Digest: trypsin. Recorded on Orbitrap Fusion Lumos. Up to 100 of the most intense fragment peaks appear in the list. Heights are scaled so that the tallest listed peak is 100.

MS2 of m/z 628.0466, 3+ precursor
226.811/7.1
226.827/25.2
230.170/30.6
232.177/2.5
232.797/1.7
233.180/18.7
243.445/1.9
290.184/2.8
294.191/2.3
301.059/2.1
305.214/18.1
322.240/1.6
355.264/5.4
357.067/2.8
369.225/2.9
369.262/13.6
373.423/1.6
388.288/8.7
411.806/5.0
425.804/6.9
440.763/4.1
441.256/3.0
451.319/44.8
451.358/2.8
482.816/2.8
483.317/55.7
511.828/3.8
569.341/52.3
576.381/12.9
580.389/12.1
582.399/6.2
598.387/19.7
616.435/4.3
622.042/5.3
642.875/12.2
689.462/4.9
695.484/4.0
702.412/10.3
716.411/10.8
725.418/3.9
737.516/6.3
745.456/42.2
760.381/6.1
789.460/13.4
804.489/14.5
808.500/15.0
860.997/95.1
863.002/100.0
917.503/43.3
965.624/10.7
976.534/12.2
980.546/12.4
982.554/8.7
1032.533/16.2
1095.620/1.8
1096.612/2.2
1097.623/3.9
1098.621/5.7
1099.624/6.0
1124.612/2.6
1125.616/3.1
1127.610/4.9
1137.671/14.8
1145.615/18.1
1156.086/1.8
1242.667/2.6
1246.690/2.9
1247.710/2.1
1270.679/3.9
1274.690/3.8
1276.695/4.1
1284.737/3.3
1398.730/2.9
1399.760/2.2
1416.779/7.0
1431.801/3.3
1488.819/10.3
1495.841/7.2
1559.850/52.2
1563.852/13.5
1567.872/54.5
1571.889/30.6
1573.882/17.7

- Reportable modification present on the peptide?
  Yes (a TMTpro tag on the N-terminus, a TMTpro tag on K1 and a TMTpro tag on K8).

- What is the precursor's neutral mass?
  1881.118 Da. Working: subtract the proton mass 1.00728 from the m/z, then multiply by 3.

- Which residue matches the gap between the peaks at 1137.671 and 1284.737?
  The step is 147.066; phenylalanine (F) has residue mass 147.068 and matches it.

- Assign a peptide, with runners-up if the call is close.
  1) [TMTpro]-K[TMTpro]IDGDFFK[TMTpro]: near certain

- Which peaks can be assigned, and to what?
  305.214 tag ion, 369.262 b1++, 425.804 b2++, 451.319 y1, 483.317 b3++, 511.828 b4++, 569.341 b5++, 598.387 y2, 622.042 p-H2O+++, 642.875 b6++, 716.411 b7++, 737.516 b1, 745.456 y3, 917.503 y5, 965.624 b3, 1032.533 y6, 1127.610 y7-H2O, 1137.671 b5, 1145.615 y7, 1284.737 b6, 1431.801 b7

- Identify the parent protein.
  Malonyl CoA-acyl carrier protein transacylase (fabD, Q6MLJ6), residues 295 to 302.